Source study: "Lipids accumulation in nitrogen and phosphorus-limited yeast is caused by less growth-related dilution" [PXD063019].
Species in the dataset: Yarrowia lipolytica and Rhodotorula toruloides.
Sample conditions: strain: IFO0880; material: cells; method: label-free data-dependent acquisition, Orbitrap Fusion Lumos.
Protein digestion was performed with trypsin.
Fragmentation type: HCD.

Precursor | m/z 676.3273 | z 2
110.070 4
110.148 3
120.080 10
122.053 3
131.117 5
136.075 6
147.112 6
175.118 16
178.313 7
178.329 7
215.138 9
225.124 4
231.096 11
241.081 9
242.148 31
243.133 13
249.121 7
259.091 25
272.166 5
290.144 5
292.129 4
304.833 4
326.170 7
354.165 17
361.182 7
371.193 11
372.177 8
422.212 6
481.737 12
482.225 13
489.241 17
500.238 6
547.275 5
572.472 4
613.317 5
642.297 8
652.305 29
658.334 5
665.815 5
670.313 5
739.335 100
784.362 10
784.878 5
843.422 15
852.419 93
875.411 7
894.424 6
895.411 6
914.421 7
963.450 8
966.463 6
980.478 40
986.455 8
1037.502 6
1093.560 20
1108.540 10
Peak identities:
136.075 immonium Y
175.118 y1
215.138 internal EL-CO
225.124 internal EL-H2O
231.096 a2
241.081 b2-H2O
242.148 internal LQ
243.133 internal EL
259.091 b2
290.144 y2
292.129 internal YQ
354.165 b3-H2O
361.182 y3
371.193 internal ELQ
372.177 b3
481.737 y8-H2O++
482.225 b4-H2O
489.241 y4
500.238 b4
613.317 b5
652.305 y5
739.335 y6
852.419 y7
963.450 y8-NH3
980.478 y8
1093.560 y9
Best candidate: EELQLSYQADR 99%
Mods: none
Formula: C57H90N16O22
Explained intensity: 73%
Cleavages seen: 9 of 10
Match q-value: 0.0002
Observed mass: 1350.640 Da